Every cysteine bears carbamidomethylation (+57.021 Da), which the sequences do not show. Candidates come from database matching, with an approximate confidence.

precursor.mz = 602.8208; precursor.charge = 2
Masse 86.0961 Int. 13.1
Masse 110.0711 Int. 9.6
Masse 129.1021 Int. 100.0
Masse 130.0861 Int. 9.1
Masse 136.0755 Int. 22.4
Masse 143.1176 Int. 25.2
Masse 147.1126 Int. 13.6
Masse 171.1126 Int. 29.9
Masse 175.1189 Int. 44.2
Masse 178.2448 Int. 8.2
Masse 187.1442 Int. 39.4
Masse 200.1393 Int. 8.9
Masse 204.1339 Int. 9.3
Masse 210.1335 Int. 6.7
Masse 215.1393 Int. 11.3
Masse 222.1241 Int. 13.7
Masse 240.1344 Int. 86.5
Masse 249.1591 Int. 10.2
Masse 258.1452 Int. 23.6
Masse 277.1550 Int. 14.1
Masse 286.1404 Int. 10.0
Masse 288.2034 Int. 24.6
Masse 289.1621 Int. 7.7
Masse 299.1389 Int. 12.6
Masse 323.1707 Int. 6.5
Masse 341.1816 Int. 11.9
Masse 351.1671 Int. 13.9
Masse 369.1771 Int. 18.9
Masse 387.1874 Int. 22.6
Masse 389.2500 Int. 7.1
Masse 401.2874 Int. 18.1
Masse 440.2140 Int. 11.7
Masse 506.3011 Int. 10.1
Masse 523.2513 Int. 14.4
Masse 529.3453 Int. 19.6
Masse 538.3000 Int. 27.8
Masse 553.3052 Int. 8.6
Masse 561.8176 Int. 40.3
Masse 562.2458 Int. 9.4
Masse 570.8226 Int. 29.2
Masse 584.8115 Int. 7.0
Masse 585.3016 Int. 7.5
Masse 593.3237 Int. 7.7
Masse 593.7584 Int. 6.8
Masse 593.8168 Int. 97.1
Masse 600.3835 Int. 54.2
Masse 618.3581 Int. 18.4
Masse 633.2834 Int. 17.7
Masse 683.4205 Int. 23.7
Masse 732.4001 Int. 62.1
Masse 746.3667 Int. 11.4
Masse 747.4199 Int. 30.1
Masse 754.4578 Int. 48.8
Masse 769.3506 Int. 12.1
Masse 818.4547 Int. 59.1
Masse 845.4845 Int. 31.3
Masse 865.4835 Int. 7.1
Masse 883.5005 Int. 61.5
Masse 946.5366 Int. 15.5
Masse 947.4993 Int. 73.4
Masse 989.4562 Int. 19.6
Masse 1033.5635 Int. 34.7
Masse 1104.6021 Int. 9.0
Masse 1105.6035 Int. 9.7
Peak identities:
175.1189	y1
288.2034	y2
401.2874	y3
529.3453	y4
600.3835	y5
747.4199	y6
818.4547	y7
947.4993	y8
538.3000	y9^2
258.1452	b2
387.1874	b3
683.4205	y6-CH4SO
754.4578	y7-CH4SO
883.5005	y8-CH4SO
506.3011	y9-CH4SO^2
240.1344	b2-H2O
369.1771	b3-H2O
440.2140	b4-H2O
570.8226	p-CH4SO^2
593.8168	p-H2O^2
86.0961	Imm-L/I
Candidate sequences:
* EKEAM[Oxidation]AQIIR, confident
PTMs: oxidation on M5; Formula: C50H89N15O17S; Calculated mass: 1203.6282 Da; Backbone bonds with an ion: 9 of 9; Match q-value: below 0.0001
Further peaks fit a co-eluting peptide: VASTINTQTIR [z=2] - b2 171.1126, y3 389.2500, y5 618.3581, y6 732.4001, y7 845.4845, y8 946.5366, y9 1033.5635, y10 1104.6021

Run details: The sample is from Prevotella intermedia ATCC 25611 = DSM 20706. Recorded for this sample: strain: ATCC 25611. The peptides result from digestion with trypsin. Run on Orbitrap Fusion Lumos.